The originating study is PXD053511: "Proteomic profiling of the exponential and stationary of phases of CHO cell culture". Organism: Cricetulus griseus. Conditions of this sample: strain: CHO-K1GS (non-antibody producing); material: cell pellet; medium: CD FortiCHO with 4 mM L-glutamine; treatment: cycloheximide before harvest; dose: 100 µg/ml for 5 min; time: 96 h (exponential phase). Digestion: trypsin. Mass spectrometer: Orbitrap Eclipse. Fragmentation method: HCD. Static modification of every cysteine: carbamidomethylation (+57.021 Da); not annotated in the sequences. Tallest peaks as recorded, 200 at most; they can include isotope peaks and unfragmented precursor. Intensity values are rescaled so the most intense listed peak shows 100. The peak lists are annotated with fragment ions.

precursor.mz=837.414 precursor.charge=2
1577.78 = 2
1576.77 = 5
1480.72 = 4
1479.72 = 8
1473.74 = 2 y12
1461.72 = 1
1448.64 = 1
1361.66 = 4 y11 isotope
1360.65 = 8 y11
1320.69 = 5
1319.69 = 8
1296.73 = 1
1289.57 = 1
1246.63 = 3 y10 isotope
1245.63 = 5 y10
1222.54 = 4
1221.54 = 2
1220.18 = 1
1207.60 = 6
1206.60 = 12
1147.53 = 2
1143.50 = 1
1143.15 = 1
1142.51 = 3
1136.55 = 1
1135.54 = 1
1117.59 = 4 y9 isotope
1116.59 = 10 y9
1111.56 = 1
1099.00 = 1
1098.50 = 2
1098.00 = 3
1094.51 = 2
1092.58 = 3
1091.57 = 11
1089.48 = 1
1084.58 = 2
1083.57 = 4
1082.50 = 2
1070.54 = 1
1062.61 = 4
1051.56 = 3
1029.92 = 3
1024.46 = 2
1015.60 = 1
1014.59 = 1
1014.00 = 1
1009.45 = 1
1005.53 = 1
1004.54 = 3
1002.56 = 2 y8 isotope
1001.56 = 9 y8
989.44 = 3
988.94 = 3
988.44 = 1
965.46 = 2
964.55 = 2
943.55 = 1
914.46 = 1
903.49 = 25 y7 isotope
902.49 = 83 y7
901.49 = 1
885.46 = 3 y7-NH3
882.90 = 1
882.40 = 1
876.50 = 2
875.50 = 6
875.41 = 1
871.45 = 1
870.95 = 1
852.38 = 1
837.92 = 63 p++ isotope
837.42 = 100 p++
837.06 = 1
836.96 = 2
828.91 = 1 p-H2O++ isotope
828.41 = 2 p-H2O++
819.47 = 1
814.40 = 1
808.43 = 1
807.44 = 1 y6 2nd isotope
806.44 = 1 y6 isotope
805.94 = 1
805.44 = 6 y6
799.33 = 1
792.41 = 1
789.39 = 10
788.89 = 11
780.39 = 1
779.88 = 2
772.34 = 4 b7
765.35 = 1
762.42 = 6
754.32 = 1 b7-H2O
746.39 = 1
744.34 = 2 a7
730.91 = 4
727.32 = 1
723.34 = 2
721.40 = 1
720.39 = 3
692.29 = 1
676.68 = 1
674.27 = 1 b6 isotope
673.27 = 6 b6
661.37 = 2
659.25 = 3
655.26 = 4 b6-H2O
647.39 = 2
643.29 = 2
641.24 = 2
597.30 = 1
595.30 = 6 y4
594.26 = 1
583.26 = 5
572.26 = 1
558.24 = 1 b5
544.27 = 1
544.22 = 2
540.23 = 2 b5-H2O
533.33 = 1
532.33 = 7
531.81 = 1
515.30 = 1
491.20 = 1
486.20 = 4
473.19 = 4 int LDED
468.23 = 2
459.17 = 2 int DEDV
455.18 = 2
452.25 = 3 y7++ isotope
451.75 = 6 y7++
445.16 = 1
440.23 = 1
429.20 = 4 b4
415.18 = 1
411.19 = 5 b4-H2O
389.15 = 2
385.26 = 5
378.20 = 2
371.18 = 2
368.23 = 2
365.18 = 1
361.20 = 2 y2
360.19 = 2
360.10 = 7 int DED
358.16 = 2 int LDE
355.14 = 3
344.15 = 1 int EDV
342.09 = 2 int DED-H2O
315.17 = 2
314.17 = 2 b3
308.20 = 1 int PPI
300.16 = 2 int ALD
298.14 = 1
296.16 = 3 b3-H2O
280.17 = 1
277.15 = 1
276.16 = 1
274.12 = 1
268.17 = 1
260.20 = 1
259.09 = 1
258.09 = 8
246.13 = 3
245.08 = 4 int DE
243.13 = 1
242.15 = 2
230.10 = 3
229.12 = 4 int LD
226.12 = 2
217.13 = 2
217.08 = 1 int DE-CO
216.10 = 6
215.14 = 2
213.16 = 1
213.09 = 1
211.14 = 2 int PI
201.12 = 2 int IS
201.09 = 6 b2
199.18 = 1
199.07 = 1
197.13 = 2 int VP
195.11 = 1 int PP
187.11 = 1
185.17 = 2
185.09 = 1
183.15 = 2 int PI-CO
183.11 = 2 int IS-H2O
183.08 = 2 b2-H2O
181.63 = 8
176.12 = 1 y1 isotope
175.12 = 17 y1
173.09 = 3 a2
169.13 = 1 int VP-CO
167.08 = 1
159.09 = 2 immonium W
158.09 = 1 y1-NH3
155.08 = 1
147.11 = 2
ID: EALDEDVPPISFWR
Confidence in the match: confident
Mods: none
Elemental formula: C77H112N18O24
Calculated mass: 1672.8097 Da
Matched intensity: 57%
Precursor neutral mass: 1672.813 Da
Residues whose order the peaks leave open: E1-A2, P9-I10, S11-F12